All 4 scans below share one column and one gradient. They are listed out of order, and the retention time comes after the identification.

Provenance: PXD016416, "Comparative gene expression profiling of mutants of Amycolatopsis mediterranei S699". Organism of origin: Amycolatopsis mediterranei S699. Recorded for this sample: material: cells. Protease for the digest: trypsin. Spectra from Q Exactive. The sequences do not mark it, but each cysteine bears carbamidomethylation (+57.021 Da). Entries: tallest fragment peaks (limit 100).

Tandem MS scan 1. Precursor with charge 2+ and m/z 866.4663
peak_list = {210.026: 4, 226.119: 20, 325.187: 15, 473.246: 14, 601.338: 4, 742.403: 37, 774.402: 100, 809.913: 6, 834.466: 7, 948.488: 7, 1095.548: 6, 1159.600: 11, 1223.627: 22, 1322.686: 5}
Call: LAPQVGAFSLM[+15.9949]KPSGGR
Match confidence: 0.99
Peak labels: y(5) at 473.246; y(6) at 601.338; y(9) at 948.488; y(10) at 1095.548; y(12) at 1223.627; y(13) at 1322.686; y(15) 2+ at 774.402; y(16) 2+ at 809.913; y(15)-CH4SO 2+ at 742.403; p-CH4SO 2+ at 834.466; int(PQ) at 226.119; int(PQV) at 325.187
tR = 38.5 min

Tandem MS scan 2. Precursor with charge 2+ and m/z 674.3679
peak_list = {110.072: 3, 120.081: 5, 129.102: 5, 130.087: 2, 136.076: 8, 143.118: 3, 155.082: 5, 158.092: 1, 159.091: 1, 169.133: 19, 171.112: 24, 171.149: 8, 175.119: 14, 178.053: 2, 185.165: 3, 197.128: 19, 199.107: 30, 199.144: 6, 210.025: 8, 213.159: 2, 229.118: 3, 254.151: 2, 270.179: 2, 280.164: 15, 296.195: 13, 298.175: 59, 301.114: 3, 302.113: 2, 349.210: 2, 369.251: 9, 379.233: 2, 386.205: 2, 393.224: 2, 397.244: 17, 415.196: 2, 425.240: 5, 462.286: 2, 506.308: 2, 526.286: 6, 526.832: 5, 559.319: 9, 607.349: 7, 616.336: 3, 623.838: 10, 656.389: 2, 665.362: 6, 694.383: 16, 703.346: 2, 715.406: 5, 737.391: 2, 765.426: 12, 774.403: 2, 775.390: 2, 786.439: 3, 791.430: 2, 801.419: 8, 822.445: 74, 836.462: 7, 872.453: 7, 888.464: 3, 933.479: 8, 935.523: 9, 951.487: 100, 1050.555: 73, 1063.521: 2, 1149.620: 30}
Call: TPVVEGASTLAFR
Match confidence: 0.99
Peak labels: y(1) at 175.119; y(3) at 393.224; y(4) at 506.308; y(6) at 694.383; y(7) at 765.426; y(8) at 822.445; y(9) at 951.487; y(10) at 1050.555; y(11) at 1149.620; y(12) 2+ at 623.838; b(2) at 199.107; b(3) at 298.175; b(4) at 397.244; b(5) at 526.286; y(1)-NH3 at 158.092; y(9)-H2O at 933.479; b(3)-H2O at 280.164; b(4)-H2O at 379.233; a(2) at 171.112; a(3) at 270.179; a(4) at 369.251; p-H2O 2+ at 665.362; int(PV-CO) at 169.133; int(VV-CO) at 171.149; int(PV) at 197.128; int(VV) at 199.144; int(VE) at 229.118; int(PVV) at 296.195; int(PVVE) at 425.240; F immonium at 120.081
tR = 49.6 min

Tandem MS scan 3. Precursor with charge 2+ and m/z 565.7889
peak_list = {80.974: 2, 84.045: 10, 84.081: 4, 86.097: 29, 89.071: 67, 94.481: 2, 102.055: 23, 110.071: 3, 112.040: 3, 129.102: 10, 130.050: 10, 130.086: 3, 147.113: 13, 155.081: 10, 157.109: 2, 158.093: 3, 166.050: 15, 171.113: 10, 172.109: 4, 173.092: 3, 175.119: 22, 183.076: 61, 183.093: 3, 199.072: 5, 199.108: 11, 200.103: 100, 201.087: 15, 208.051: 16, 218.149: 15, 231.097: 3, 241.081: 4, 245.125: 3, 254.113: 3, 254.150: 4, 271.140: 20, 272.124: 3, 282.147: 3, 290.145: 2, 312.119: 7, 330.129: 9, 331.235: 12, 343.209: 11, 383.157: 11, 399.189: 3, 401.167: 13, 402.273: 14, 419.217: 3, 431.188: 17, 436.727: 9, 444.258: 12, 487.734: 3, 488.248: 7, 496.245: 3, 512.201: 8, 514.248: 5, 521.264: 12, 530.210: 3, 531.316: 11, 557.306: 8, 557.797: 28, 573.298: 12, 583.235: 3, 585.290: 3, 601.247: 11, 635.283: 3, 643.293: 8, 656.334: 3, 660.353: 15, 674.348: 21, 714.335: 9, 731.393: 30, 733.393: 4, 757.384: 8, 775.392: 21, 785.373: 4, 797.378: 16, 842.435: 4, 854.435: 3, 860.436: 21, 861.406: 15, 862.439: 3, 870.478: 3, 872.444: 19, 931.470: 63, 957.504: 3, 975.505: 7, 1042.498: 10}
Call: AQAEAEEALAK
Match confidence: 0.99
Peak labels: y(1) at 147.113; y(2) at 218.149; y(3) at 331.235; y(4) at 402.273; y(5) at 531.316; y(6) at 660.353; y(7) at 731.393; y(8) at 860.436; y(9) at 931.470; b(2) at 200.103; b(3) at 271.140; y(1)-H2O at 129.102; y(1)-NH3 at 130.086; y(8)-H2O at 842.435; y(10)-NH3 at 1042.498; y(10)-H2O 2+ at 521.264; b(2)-NH3 at 183.076; b(3)-NH3 at 254.113; b(4)-NH3 at 383.157; b(6)-NH3 at 583.235; a(2) at 172.109; int(AE-CO) at 173.092; int(AE) at 201.087; int(AEA) at 272.124; int(EAE-H2O) at 312.119; int(EAE) at 330.129; int(AEAE) at 401.167; E-H2O immonium at 84.045; K-NH3 immonium at 84.081; L/I immonium at 86.097; E immonium at 102.055
tR = 27.0 min

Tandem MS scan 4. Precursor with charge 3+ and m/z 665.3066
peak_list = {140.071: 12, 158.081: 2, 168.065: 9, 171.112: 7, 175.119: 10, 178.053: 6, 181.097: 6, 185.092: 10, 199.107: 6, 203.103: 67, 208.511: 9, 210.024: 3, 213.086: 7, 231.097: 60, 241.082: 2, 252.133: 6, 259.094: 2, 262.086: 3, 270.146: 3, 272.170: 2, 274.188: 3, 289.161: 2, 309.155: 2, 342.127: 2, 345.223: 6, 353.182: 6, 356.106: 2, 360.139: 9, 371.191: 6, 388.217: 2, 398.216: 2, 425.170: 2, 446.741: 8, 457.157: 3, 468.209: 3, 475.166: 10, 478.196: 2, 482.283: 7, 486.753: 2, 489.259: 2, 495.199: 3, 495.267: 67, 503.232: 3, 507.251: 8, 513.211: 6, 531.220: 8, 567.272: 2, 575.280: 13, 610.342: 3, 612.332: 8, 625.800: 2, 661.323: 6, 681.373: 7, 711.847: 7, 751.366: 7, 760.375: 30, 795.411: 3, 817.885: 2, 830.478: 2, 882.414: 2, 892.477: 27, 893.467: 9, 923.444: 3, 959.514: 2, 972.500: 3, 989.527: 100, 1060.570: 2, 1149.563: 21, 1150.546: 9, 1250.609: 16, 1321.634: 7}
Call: TEEDPTATCPPNAQHAVR
Match confidence: 0.99
Peak labels: y(1) at 175.119; y(2) at 274.188; y(3) at 345.223; y(4) at 482.283; y(5) at 610.342; y(6) at 681.373; y(7) at 795.411; y(7) 2+ at 398.216; y(8) at 892.477; y(8) 2+ at 446.741; y(9) at 989.527; y(9) 2+ at 495.267; y(10) at 1149.563; y(10) 2+ at 575.280; y(11) at 1250.609; y(11) 2+ at 625.800; y(12) at 1321.634; y(12) 2+ at 661.323; y(13) 2+ at 711.847; y(14) 2+ at 760.375; y(15) 2+ at 817.885; y(16) 2+ at 882.414; b(2) at 231.097; b(3) at 360.139; b(4) at 475.166; y(9)-NH3 at 972.500; y(9)-NH3 2+ at 486.753; y(14)-H2O 2+ at 751.366; b(2)-H2O at 213.086; b(3)-H2O at 342.127; b(4)-H2O at 457.157; a(2) at 203.103; int(AV) at 171.112; int(PT-H2O) at 181.097; int(PT) at 199.107; int(EE-H2O) at 241.082; int(PTA-H2O) at 252.133; int(EE) at 259.094; int(TC) at 262.086; int(PTA) at 270.146; int(PPN) at 309.155; int(PTAT) at 371.191; int(PTATC) at 531.220
tR = 27.5 min